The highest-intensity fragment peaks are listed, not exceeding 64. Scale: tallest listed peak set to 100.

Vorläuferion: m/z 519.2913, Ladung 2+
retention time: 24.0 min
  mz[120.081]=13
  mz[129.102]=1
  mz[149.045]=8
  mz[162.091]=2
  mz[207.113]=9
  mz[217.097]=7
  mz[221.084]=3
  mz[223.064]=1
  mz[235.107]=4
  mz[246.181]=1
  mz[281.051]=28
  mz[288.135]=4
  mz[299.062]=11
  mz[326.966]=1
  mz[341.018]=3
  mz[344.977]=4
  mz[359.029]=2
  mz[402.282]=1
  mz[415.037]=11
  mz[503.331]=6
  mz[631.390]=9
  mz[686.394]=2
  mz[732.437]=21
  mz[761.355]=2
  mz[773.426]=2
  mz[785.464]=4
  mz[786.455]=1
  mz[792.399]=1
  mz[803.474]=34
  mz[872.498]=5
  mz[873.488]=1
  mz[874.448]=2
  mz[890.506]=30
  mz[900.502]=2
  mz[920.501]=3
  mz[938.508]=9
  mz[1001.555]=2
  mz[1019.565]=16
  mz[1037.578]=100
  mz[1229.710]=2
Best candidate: FSATQTRKV (very strong)
Mass error: +1.4 ppm
Intensity explained: 69%
Bonds covered: 8 of 8
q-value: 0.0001
Protein match: ATP-dependent RNA helicase DDX18 (DDX18, Q9NVP1)
Location: 363-371
Protein's organism: Homo sapiens
Observed mass: 1036.568 Da
Order not shown by the fragments: none
Fragment assignments: F immonium = 120.08, a2 = 207.11, b2-H2O = 217.10, b2 = 235.11, y2 = 246.18, b3-H2O = 288.14, y3 = 402.28, y4 = 503.33, y5 = 631.39, y6 = 732.44, y7-H2O = 785.46, y7-NH3 = 786.46, b7 = 792.40, y7 = 803.47, y8-H2O = 872.50, y8 = 890.51, b8 = 920.50, p = 1037.58

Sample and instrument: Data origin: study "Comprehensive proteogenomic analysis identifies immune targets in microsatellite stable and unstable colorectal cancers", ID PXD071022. The specimen is from Homo sapiens. The sample: material: primary tumor tissue (colon); clinical group: colorectal adenocarcinoma; extract: HLA class I peptides (W6/32 immunoprecipitation). Keep in mind that nobody digested this sample with a protease before measuring it. Source instrument: Orbitrap Ascend.